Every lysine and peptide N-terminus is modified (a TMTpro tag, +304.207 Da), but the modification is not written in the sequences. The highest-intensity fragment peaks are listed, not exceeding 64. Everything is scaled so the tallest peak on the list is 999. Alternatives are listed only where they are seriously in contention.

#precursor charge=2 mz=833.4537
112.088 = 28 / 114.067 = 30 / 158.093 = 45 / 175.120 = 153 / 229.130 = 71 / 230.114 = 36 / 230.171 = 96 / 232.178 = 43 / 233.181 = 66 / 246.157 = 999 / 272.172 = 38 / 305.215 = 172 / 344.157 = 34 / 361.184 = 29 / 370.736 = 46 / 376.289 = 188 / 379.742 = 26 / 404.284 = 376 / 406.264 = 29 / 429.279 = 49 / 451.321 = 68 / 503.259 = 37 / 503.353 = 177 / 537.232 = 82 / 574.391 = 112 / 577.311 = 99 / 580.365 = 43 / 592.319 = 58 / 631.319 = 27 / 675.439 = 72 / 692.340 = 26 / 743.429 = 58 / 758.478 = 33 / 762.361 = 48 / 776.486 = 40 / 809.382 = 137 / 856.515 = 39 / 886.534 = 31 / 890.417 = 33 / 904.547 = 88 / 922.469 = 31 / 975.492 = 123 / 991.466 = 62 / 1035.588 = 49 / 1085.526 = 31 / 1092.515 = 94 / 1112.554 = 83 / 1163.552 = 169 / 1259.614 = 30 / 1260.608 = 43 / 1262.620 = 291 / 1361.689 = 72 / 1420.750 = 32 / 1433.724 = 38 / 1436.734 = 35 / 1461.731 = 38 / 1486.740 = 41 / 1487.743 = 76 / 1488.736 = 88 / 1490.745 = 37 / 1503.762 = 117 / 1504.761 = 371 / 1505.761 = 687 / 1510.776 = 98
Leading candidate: VVATTQMQAADAR - 99%
Chemical formula: C63[13C]7H121N19[15N]2O23S; Share of listed intensity explained: 53%; Bonds covered: 11 of 12; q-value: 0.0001; Protein: Aminopeptidase N (Anpep, P97449); Residues: 206-218; Protein's organism: Mus musculus; Order taken from the database: none
Explained peaks: imm. R-NH3 (112.088) | y1-NH3 (158.093) | y1 (175.120) | y2-NH3 (229.130) | int(TQ) (230.114) | y2 (246.157) | whole tag (305.215) | y3-NH3 (344.157) | y3 (361.184) | a1 (376.289) | b1 (404.284) | y5 (503.259) | b2 (503.353) | b3 (574.391) | y6 (631.319) | b4 (675.439) | b5-H2O (758.478) | y7 (762.361) | b5 (776.486) | b6-H2O (886.534) | y8 (890.417) | b6 (904.547) | y9 (991.466) | b7 (1035.588) | y10 (1092.515) | y11 (1163.552) | y12 (1262.620) | b11 (1420.750)

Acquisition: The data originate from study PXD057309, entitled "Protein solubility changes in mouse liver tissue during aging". The sample was prepared from Mus musculus. The sample: run type: fraction series; material: liver; fraction: 31. The protease used was trypsin. Instrument and fragmentation method: Orbitrap Exploris 480, HCD.